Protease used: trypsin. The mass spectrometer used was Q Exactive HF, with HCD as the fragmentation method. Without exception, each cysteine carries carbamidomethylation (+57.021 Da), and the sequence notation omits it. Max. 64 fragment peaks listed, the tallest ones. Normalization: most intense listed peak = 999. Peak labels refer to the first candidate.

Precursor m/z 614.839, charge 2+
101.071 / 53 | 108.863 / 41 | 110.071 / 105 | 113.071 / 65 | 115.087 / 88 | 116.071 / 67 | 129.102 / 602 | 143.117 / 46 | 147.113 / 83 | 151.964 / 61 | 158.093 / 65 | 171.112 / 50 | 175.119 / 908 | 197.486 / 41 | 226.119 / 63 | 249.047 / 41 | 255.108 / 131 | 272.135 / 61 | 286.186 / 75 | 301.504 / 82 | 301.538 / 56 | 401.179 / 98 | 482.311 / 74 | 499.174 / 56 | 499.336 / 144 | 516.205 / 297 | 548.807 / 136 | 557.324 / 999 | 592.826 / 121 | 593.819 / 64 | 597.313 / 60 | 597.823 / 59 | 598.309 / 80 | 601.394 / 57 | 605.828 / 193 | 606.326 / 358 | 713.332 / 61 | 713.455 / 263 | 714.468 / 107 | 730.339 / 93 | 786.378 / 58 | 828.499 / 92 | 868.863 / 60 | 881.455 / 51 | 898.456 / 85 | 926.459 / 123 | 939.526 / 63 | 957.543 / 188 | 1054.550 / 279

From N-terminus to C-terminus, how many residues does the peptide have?
Residue count: 10.

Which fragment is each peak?
175.119 is y1, 499.336 is y4, 828.499 is y7, 957.543 is y8, 557.324 is y9^2, 272.135 is b2, 401.179 is b3, 516.205 is b4, 730.339 is b6, 926.459 is b8, 1054.550 is b9, 158.093 is y1-17, 286.186 is y2-17, 482.311 is y4-17, 939.526 is y8-18, 548.807 is y9-17^2, 255.108 is b2-17, 499.174 is b4-17, 605.828 is parent-18^2, 606.326 is parent-17^2

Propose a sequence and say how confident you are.
DREDLTPVKR [confident, 99%]

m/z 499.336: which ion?
m/z 499.336 is identified as y4, representing the last 4 residues (PVKR), charge 1+.

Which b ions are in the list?
b2, b3, b4, b6, b8 and b9.

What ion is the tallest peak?
m/z 557.324 is y9^2: the last 9 residues (REDLTPVKR), charge 2+.

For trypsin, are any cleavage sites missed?
2 missed: after R2 and K9.